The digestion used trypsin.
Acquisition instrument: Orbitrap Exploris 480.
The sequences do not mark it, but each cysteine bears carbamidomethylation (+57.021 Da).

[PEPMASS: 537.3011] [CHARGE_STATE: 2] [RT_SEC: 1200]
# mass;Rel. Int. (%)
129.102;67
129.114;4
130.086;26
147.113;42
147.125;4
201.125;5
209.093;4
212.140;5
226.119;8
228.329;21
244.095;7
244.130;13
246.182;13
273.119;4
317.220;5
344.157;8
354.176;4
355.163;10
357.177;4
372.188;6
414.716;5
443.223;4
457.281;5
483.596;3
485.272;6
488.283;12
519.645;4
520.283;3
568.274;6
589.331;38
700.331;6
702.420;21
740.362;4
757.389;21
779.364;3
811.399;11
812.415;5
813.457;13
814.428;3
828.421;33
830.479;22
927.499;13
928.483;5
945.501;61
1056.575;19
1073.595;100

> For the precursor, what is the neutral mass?
1072.588 Da, found by subtracting 1.00728 from the m/z and multiplying the difference by 2.

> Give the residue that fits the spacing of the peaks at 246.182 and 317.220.
The gap amounts to 71.038; the matching residue is alanine (A) at residue mass 71.037.

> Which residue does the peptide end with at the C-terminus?
Lysine, written K.

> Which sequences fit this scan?
KDQITGNAVK
Est. probability: 0.99
Not ruled out: -

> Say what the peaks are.
129.102 y1-H2O
130.086 y1-NH3
147.113 y1
226.119 b2-H2O
244.095 int(DQ)
244.130 b2
246.182 y2
273.119 int(TGN)
317.220 y3
344.157 int(TGNA)
354.176 b3-H2O
355.163 b3-NH3
357.177 int(DQI)
372.188 b3
414.716 b8++
457.281 a4
485.272 b4
488.283 y5
589.331 y6
702.420 y7
740.362 b7-NH3
757.389 b7
811.399 b8-NH3
813.457 y8-NH3
828.421 b8
830.479 y8
927.499 b9
928.483 y9-NH3
945.501 y9
1073.595 p

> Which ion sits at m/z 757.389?
m/z 757.389 is assigned as b7, that is, the first 7 residues (KDQITGN), charge 1+.

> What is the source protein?
PilA1 (pilA1, B6SE73), residues 76 to 85.

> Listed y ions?
y1, y2, y3, y5, y6, y7, y8 and y9.

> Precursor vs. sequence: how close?
Compared with the calculated m/z (537.3011), the error amounts to 0.0 ppm.